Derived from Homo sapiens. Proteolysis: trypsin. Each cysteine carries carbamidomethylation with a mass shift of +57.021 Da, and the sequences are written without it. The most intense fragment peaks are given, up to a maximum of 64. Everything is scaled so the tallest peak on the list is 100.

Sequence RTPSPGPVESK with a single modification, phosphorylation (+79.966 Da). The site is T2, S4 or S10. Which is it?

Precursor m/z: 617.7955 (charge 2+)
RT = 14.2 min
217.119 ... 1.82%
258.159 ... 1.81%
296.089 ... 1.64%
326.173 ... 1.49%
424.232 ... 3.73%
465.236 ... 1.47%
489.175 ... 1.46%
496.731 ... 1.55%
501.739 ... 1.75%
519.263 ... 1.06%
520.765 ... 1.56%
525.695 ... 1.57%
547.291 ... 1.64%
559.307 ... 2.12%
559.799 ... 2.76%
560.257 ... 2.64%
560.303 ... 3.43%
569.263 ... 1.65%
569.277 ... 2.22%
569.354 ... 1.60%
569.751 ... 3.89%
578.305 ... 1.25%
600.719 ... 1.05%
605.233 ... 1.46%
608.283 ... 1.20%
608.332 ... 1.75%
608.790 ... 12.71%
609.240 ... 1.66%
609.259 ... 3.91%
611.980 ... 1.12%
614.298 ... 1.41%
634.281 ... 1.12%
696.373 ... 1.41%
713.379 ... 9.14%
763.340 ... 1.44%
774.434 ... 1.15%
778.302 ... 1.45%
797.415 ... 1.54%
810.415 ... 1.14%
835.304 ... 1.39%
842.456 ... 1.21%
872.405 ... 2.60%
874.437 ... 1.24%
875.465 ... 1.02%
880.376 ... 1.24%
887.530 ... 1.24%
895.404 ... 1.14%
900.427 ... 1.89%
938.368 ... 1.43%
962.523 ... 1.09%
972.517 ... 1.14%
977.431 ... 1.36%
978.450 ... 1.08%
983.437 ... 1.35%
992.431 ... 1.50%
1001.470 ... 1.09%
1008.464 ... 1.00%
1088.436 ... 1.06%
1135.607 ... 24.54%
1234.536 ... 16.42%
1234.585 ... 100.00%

The site that agrees with b2 at 258.159, y8 at 880.376 and y9 at 977.431 is S4 and not T2. S4, not S10, is consistent with y5 at 559.307, y7 at 713.379 and b8 at 872.405. Position of the modification: S4. Written out: RTPS[Phospho]PGPVESK.

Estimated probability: 0.99
Peak labels: 217.119 is y2-17, 258.159 is b2, 424.232 is b4-98, 559.307 is y5, 578.305 is b6-98, 608.790 is p-18(2+), 713.379 is y7, 872.405 is b8, 880.376 is y8, 977.431 is y9, 983.437 is b9-18, 1234.585 is p